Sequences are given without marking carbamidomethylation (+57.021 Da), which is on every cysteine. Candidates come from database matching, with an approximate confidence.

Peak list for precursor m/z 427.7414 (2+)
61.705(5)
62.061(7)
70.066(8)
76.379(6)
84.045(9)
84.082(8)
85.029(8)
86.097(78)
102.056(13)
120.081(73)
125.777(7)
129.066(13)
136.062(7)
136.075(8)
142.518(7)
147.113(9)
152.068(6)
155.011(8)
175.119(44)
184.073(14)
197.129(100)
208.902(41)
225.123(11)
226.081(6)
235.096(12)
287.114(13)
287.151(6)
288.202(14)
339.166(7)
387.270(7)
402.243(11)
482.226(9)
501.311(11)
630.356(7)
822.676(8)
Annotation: 84.045 a1, 86.097 imm. L/I, 102.056 imm. E, 175.119 y1, 197.129 a2, 225.123 b2, 288.202 y2, 387.270 y3, 501.311 y4, 630.356 y5
Possible peptides:
- (pyro)-QIENVLR (prob. 95%)
- (pyro)-QLENVLR (prob. 5%)
Mods: cyclisation to pyroglutamate on the N-terminus
Molecular formula: C37H63N11O12
Precursor mass error: +2.9 ppm
Matched intensity: 49%
Bond coverage: 5 of 6

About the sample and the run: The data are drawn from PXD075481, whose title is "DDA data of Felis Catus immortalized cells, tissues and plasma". This one is from Felis catus. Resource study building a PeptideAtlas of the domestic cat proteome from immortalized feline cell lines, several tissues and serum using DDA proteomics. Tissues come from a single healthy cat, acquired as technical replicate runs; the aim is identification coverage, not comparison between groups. Tissue homogenized in 8 M urea, reduced (TCEP), alkylated (iodoacetamide), trypsin digested, C18 cleaned; nanoLC DDA on Q Exactive HF, mostly 4 h gradients, three replicate runs per tissue. Experimental condition: material: brain tissue; health: healthy. Proteins were digested with trypsin. MS/MS on Q Exactive HF, fragmentation by HCD.